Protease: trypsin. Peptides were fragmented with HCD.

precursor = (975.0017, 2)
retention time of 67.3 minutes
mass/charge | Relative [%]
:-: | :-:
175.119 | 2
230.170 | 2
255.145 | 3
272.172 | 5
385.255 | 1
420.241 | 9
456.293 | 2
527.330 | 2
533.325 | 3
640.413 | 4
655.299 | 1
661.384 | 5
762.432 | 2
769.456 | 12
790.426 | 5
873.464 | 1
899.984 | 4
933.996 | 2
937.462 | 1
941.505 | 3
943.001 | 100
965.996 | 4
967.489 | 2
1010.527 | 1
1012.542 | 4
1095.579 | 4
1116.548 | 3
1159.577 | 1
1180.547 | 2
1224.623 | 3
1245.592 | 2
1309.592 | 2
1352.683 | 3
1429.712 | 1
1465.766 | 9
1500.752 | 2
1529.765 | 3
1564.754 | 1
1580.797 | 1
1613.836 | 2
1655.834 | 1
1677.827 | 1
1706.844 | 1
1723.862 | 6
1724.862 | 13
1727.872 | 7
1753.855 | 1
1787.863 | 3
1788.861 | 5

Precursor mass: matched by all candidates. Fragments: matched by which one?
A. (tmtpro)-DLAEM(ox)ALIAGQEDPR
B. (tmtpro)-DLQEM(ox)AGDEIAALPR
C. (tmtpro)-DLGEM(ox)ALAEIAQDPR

B.

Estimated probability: 0.99
Ions assigned:
y1 175.12
y2 272.17
y3 385.26
y4 456.29
y5 527.33
y6 640.41
y7 769.46
y9 941.51
y10 1012.54
y11 1159.58
y14 1529.77
b1 420.24
b2 533.33
b3 661.38
b4 790.43
b5 937.46
b8 1180.55
b9 1309.59
b12 1564.75
b13 1677.83
y2-NH3 255.15
y11-CH4SO 1095.58
y12-CH4SO 1224.62
y13-CH4SO 1352.68
y14-CH4SO 1465.77
b5-CH4SO 873.46
b8-CH4SO 1116.55
b9-CH4SO 1245.59
b11-CH4SO 1429.71
b12-CH4SO 1500.75
b13-CH4SO 1613.84
a4 762.43
p-CH4SO^2 943.00
p-H2O^2 966.00